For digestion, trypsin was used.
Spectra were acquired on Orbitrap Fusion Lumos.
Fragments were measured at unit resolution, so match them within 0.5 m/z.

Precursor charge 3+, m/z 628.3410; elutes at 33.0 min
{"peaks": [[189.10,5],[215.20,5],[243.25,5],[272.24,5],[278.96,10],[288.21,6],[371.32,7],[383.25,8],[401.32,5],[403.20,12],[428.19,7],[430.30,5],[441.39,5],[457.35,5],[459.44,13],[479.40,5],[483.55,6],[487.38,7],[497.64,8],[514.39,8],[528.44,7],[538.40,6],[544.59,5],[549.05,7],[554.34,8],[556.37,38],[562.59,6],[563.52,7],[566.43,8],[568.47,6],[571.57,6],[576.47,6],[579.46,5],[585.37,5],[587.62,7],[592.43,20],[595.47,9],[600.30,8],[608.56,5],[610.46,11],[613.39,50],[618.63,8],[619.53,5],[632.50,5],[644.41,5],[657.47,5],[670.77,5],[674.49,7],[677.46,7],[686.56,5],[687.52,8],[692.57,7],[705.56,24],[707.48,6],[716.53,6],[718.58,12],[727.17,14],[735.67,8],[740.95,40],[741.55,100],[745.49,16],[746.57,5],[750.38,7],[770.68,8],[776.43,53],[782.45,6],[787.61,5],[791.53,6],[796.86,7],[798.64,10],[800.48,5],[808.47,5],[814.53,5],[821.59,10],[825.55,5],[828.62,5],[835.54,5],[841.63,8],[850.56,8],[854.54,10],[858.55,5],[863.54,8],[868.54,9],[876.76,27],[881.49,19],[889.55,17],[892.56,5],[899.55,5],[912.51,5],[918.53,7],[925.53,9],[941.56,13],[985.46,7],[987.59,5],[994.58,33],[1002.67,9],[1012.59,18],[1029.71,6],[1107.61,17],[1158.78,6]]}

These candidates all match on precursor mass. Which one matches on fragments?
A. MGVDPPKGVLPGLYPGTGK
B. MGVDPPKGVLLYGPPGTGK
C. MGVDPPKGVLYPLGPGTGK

Selected: B, MGVDPPKGVLLYGPPGTGK. b and y ions matched: 19 for A, 24 for B and 18 for C.

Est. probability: 0.99
Assignments: 459.44 -> y5 | 556.37 -> y6 | 278.96 -> y6(2+) | 613.39 -> y7 | 776.43 -> y8 | 889.55 -> y9 | 1002.67 -> y10 | 1158.78 -> y12 | 692.57 -> y14(2+) | 740.95 -> y15(2+) | 798.64 -> y16(2+) | 876.76 -> y18(2+) | 189.10 -> b2 | 403.20 -> b4 | 782.45 -> b8 | 881.49 -> b9 | 994.58 -> b10 | 497.64 -> b10(2+) | 1107.61 -> b11 | 554.34 -> b11(2+)